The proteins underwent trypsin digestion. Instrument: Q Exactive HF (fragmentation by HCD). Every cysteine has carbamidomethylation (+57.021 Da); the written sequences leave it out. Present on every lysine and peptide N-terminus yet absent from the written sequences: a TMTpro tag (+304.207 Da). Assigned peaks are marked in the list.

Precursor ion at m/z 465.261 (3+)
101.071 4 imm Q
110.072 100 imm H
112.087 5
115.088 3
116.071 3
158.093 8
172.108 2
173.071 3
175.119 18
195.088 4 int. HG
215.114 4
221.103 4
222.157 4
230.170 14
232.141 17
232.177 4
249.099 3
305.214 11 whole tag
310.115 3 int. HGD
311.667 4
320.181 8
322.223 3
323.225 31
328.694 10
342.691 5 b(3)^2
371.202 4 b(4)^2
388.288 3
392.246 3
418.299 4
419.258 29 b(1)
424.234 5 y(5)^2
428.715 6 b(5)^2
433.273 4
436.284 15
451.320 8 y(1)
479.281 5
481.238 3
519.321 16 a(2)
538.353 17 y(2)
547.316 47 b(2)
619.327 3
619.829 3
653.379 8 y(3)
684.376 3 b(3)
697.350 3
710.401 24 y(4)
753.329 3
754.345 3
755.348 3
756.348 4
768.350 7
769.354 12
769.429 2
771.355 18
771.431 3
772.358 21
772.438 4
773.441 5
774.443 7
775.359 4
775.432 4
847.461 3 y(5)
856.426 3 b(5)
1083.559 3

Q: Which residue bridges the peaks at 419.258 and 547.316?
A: The match is glutamine (Q): gap 128.058, residue mass 128.059.

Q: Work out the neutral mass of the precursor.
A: Result 1392.761 Da; calc: (m/z − 1.00728) × 3.

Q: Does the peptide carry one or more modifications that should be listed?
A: No modification to report.

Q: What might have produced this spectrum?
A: {"NQHGDSK": 0.99}